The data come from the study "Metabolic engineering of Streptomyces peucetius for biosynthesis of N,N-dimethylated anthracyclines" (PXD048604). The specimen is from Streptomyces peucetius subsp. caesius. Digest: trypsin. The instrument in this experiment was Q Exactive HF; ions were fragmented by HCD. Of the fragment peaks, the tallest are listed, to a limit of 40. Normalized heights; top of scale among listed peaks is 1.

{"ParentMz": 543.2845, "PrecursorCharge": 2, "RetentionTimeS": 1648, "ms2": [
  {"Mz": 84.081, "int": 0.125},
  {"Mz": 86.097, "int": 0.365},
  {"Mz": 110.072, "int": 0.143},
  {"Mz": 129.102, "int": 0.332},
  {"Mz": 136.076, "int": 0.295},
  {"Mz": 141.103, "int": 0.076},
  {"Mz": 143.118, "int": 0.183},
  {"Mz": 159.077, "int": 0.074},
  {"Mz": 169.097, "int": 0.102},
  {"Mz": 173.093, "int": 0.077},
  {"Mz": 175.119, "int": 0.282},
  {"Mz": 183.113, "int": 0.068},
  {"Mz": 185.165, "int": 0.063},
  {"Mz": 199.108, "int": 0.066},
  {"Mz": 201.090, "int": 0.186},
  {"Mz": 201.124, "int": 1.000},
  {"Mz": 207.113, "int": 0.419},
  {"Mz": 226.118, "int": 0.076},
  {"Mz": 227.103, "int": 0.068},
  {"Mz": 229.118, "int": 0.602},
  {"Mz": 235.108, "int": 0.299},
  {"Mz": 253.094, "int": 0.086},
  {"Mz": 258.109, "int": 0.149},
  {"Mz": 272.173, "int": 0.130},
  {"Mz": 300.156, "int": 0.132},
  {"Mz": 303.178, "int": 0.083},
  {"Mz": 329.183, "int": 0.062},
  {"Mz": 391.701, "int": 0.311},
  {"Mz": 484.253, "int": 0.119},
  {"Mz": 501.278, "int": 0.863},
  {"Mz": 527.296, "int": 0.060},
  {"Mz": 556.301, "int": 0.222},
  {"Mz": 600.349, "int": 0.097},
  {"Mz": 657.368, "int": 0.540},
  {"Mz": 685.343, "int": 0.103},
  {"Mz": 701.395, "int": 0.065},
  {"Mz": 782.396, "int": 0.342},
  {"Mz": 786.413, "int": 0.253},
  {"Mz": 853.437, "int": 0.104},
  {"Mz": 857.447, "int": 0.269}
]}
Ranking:
1. DLAEGVPQTR: confident
Modifications: none | Molecular formula: C45H76N14O17 | Precursor error: +2.9 ppm | Protein's organism: Streptomyces peucetius | Residues whose order the peaks leave open: D1-L2, P7-T9
Peak labels:
- 86.097: Imm-L/I
- 175.119: y1+
- 201.124: a2+
- 226.118: internal-PQ
- 229.118: b2+
- 258.109: internal-AEG
- 300.156: b3+
- 484.253: y4-NH3+
- 501.278: y4+
- 600.349: y5+
- 657.368: y6+
- 786.413: y7+
- 857.447: y8+